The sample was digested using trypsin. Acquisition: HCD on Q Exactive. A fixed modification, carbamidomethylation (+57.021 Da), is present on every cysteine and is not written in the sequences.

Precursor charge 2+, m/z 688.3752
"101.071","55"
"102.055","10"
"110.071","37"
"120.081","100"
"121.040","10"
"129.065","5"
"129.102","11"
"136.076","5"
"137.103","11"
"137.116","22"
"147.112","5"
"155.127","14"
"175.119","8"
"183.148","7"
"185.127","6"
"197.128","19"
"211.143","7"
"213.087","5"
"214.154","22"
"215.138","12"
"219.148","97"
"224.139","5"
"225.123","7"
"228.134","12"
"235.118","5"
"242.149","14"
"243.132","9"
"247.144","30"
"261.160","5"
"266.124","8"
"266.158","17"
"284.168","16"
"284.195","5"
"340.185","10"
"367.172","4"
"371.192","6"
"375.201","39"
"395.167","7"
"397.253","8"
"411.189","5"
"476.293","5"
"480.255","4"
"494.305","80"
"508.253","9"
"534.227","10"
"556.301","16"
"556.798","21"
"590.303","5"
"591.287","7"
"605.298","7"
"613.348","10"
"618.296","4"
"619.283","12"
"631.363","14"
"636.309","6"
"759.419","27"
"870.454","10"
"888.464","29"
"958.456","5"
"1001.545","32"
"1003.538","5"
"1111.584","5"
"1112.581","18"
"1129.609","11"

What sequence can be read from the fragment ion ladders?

Precursor: m/z 688.3752; charge: 2+; neutral mass: 1374.736 Da.

With water plus a proton (19.018) as the starting point, the y ladder from the C-terminus reads:
y1 155.127: +136.109 = K(+8.01)
y2 284.168: +129.041 = E
y3 397.253: +113.085 = L/I
y4 494.305: +97.052 = P
y5 631.363: +137.058 = H
y? 759.419: +128.056 = maybe Q, or A + G; order not shown
y? 888.464: +129.045 = E
y? 1001.545: +113.081 = L/I
y? 1129.609: +128.064 = Q
Step from the last y ion to MH+: 246.13 = maybe F + V; order not shown

b ladder from the N-terminus, baseline proton = 1.007:
b2 247.144: +246.137 = maybe F + V; order not shown
b3 375.201: +128.057 = Q

Reading, N- to C-terminus: [gap 246.137]QLE[gap 128.056]HPLEK(+8) (unresolved stretches are given as masses). L = Leu or Ile.

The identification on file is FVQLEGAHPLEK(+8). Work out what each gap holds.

246.137 Da is FV, whose residues add up to 246.137.
128.056 Da is GA, whose residues add up to 128.059.
Whole peptide: calculated 1374.739 Da, measured 1374.736.

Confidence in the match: 0.99
Peak assignments: 155.13 [y1], 284.17 [y2], 397.25 [y3], 494.31 [y4], 631.36 [y5], 759.42 [y7], 888.46 [y8], 1001.55 [y9], 1129.61 [y10], 247.14 [b2], 375.20 [b3], 137.12 [y1-H2O], 266.16 [y2-H2O], 476.29 [y4-H2O], 613.35 [y5-H2O], 870.45 [y8-H2O], 1111.58 [y10-H2O], 1112.58 [y10-NH3], 556.30 [y10-H2O^2+], 556.80 [y10-NH3^2+], 219.15 [a2], 129.07 [int. GA], 183.15 [int. PL-CO], 211.14 [int. PL], 214.15 [int. QL-CO], 215.14 [int. LE-CO], 225.12 [int. LE-H2O], 228.13 [int. VQ], 235.12 [int. HP], 242.15 [int. QL], 243.13 [int. LE], 266.12 [int. GAH], 340.19 [int. PLE], 371.19 [int. QLE], 395.17 [int. EGAH], 101.07 [immonium Q], 102.06 [immonium E], 110.07 [immonium H], 120.08 [immonium F]